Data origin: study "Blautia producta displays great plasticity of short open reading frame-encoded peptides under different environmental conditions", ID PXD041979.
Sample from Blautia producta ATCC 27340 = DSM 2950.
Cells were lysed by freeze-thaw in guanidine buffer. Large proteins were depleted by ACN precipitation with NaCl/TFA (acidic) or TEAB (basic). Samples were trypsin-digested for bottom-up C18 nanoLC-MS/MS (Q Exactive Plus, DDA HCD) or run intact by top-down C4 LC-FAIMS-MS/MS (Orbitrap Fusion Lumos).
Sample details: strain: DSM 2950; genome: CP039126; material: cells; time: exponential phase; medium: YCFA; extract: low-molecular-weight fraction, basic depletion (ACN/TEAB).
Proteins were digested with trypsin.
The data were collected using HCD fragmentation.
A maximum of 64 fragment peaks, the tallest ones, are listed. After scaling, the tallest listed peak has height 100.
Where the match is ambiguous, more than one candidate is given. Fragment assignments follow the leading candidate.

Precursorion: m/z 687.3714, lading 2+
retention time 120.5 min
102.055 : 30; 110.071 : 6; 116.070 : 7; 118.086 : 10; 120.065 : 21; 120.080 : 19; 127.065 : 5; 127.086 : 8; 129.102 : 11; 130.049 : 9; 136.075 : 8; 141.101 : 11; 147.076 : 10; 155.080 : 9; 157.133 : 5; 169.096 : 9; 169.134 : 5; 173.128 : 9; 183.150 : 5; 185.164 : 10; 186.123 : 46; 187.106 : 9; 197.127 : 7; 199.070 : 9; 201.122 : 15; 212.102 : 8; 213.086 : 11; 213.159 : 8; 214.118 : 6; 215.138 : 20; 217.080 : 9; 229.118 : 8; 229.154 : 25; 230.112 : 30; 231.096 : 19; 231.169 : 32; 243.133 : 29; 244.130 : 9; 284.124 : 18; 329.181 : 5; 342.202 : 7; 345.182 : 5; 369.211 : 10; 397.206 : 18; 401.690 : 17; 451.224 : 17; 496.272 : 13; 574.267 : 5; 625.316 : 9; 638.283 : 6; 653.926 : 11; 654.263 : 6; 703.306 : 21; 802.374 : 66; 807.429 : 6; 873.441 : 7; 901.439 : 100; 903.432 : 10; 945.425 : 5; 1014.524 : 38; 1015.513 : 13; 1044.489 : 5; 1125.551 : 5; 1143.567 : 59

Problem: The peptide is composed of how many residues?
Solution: It has 13 residues.

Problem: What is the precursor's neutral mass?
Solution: Computed: 1372.728 Da. Method: (m/z − 1.00728) × 2.

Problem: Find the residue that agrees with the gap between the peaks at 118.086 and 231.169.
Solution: Gap: 113.083 | Match: leucine or isoleucine (L/I) | Residue mass: 113.084

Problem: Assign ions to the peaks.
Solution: 118.086 [y1] | 231.169 [y2] | 186.123 [b2] | 574.267 [b6] | 703.306 [b7] | 802.374 [b8] | 401.690 [b8++] | 901.439 [b9] | 451.224 [b9++] | 1014.524 [b10] | 1143.567 [b11] | 213.159 [y2-H2O] | 342.202 [y3-H2O] | 169.096 [b2-NH3] | 284.124 [b3-NH3] | 1125.551 [b11-H2O] | 873.441 [a9] | 201.122 [EV-CO internal] | 215.138 [LE-CO internal] | 229.118 [EV internal] | 243.133 [LE internal] | 102.055 [imm(E)]

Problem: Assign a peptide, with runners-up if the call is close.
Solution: KGDAAMEVVLELV
Conf.: confident, 99%

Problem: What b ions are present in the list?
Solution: b2, b6, b7, b8, b9, b10 and b11.

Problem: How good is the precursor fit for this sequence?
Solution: The error is +0.8 ppm relative to the theoretical m/z of 687.3709.

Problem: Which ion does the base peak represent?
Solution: m/z 901.439 is labelled b9, which refers to the first 9 residues (KGDAAMEVV), charge 1+.